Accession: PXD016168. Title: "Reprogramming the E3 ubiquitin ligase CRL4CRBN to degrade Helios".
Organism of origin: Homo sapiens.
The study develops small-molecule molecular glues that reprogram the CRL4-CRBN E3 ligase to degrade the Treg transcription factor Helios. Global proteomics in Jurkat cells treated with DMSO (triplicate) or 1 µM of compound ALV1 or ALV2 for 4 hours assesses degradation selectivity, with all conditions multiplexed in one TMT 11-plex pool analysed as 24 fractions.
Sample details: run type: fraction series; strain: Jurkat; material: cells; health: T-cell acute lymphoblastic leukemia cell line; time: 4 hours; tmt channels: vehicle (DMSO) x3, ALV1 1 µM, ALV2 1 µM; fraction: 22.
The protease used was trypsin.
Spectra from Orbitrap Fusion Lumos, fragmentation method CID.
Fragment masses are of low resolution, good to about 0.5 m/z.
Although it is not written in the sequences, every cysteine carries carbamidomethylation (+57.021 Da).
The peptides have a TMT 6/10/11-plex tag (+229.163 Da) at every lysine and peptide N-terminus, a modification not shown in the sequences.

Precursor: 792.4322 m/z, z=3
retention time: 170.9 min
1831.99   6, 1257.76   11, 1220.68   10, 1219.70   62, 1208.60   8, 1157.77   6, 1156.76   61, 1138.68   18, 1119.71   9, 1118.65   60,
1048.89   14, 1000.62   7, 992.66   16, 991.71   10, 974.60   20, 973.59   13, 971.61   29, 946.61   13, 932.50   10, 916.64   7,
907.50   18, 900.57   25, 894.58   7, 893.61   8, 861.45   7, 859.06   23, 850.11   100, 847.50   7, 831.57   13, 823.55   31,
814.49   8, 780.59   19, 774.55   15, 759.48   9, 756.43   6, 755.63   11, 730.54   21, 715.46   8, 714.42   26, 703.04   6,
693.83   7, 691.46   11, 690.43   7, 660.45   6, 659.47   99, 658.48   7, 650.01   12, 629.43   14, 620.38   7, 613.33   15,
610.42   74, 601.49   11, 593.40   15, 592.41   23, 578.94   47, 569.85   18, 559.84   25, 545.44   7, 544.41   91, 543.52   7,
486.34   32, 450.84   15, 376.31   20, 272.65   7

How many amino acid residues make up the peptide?
Length: 19 residues.

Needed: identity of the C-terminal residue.
K, lysine.

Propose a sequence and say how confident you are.
DISNGALAFTPLDTADPAK
Confidence in the match: firm, 99%
Alternatives: nothing close

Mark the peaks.
376.31 -> y1, 544.41 -> y3, 272.65 -> y3 2+, 730.54 -> y5, 831.57 -> y6, 946.61 -> y7, 1156.76 -> y9, 578.94 -> y9 2+, 1257.76 -> y10, 629.43 -> y10 2+, 703.04 -> y11 2+, 900.57 -> b7, 450.84 -> b7 2+, 971.61 -> b8, 486.34 -> b8 2+, 1118.65 -> b9, 559.84 -> b9 2+, 1219.70 -> b10, 610.42 -> b10 2+, 823.55 -> b14 2+, 1831.99 -> b16, 1000.62 -> b18 2+, 1138.68 -> y9-H2O, 569.85 -> y9-H2O 2+, 620.38 -> y10-H2O 2+, 693.83 -> y11-H2O 2+, 601.49 -> b10-H2O 2+, 650.01 -> b11-H2O 2+, 991.71 -> b18-H2O 2+, 759.48 -> a6, 659.47 -> y4 or b4, 814.49 -> y6-NH3 or b14-H2O 2+, 850.11 -> b15-H2O 2+ or y15-H2O 2+, 859.06 -> y15 2+ or b15 2+, 1119.71 -> b9 M+1, 1157.77 -> y9 M+1, 1220.68 -> b10 M+1

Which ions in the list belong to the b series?
b7, b8, b9, b10, b14, b16 and b18.

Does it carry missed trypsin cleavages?
No.